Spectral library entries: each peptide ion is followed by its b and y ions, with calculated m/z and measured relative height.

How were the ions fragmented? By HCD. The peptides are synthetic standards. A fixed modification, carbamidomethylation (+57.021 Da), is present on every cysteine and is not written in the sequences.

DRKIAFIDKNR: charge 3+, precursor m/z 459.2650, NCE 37
    mass 175.119 I 0.240 ion y1
    mass 200.619 I 0.050 ion b3 2+
    mass 209.132 I 0.030 ion y3 2+
    mass 257.161 I 0.020 ion b4 2+
    mass 266.646 I 0.060 ion y4 2+
    mass 272.135 I 0.170 ion b2
    mass 289.162 I 0.200 ion y2
    mass 292.679 I 0.050 ion b5 2+
    mass 323.188 I 0.070 ion y5 2+
    mass 366.214 I 0.040 ion b6 2+
    mass 396.722 I 0.040 ion y6 2+
    mass 400.230 I 0.260 ion b3
    mass 417.257 I 0.690 ion y3
    mass 432.240 I 0.020 ion y7 2+
    mass 513.314 I 0.110 ion b4
    mass 532.284 I 1.000 ion y4
    mass 584.352 I 0.220 ion b5
    mass 645.368 I 0.360 ion y5
    mass 731.420 I 0.190 ion b6
    mass 792.436 I 0.110 ion y6
    mass 844.504 I 0.010 ion b7
    mass 863.473 I 0.040 ion y7
    mass 959.531 I 0.020 ion b8

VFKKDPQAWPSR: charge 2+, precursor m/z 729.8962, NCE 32
    mass 175.119 I 0.083 ion y1
    mass 359.204 I 0.167 ion y3
    mass 542.780 I 0.083 ion y9 2+
    mass 545.283 I 0.083 ion y4
    mass 606.828 I 0.250 ion y10 2+
    mass 618.361 I 0.167 ion b5
    mass 680.362 I 0.125 ion y11 2+
    mass 841.432 I 1.000 ion y7
    mass 956.458 I 0.292 ion y8
    mass 1084.553 I 0.250 ion y9
    mass 1212.648 I 0.083 ion y10

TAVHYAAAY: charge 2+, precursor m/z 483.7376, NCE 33
    mass 173.092 I 0.050 ion b2
    mass 182.081 I 1.000 ion y1
    mass 253.118 I 0.210 ion y2
    mass 322.164 I 0.030 ion b6 2+
    mass 357.682 I 0.010 ion b7 2+
    mass 409.219 I 0.240 ion b4
    mass 572.283 I 0.230 ion b5
    mass 643.320 I 0.350 ion b6
    mass 714.357 I 0.420 ion b7
    mass 785.394 I 0.130 ion b8

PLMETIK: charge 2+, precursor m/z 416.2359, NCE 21
    mass 147.113 I 0.140 ion y1
    mass 211.144 I 0.330 ion b2
    mass 260.197 I 0.020 ion y2
    mass 342.185 I 0.030 ion b3
    mass 361.245 I 0.060 ion y3
    mass 471.227 I 0.050 ion b4
    mass 490.287 I 0.080 ion y4
    mass 572.275 I 0.070 ion b5
    mass 621.328 I 1.000 ion y5
    mass 685.359 I 0.030 ion b6
    mass 734.412 I 0.530 ion y6